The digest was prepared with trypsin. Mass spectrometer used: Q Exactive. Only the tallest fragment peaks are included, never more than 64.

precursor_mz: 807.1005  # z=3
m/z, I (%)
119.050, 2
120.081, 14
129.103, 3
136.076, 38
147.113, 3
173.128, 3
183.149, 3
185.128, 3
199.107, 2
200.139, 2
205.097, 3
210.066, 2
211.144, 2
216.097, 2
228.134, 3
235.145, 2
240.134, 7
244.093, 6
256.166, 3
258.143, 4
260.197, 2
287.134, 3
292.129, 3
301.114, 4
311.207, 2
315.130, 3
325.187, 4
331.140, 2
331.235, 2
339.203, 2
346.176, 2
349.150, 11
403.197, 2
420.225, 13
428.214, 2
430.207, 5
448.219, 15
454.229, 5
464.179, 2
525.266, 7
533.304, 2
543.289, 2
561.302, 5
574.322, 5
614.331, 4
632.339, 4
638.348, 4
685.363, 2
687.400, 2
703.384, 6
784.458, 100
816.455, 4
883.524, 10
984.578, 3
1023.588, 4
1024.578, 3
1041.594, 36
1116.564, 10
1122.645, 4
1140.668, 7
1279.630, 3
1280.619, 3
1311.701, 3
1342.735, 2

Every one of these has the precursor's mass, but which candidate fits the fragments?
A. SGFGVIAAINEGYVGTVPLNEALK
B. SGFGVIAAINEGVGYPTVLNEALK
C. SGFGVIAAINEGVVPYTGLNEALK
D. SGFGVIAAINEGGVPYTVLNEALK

SGFGVIAAINEGYVGTVPLNEALK (A).

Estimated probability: 0.99
Annotation:
120.08  immonium F
129.10  y1-H2O+
136.08  immonium Y
147.11  y1+
183.15  PL-CO internal
185.13  IA internal
200.14  IN-CO internal
205.10  GF internal
211.14  PL internal
216.10  NE-CO internal
228.13  IN internal
240.13  VGT-H2O internal
244.09  NE internal
256.17  IAA internal
258.14  VGT internal
260.20  y2+
292.13  b3+
301.11  NEG internal
315.13  NEA internal
325.19  PLN internal
331.14  b4-H2O+
331.24  y3+
349.15  b4+
420.23  a5+
428.21  AINE internal
430.21  b5-H2O+
448.22  b5+
454.23  PLNE internal
464.18  NEGY internal
525.27  PLNEA internal
533.30  a6+
543.29  b6-H2O+
561.30  b6+
574.32  y5+
614.33  b7-H2O+
632.34  b7+
638.35  PLNEAL internal
685.36  b8-H2O+
687.40  y6+
703.38  b8+
784.46  y7+
816.46  b9+
883.52  y8+
984.58  y9+
1023.59  y10-H2O+
1024.58  y10-NH3+
1041.59  y10+
1116.56  b12+
1122.65  y11-H2O+
1140.67  y11+
1279.63  b13+
1342.74  y13-H2O+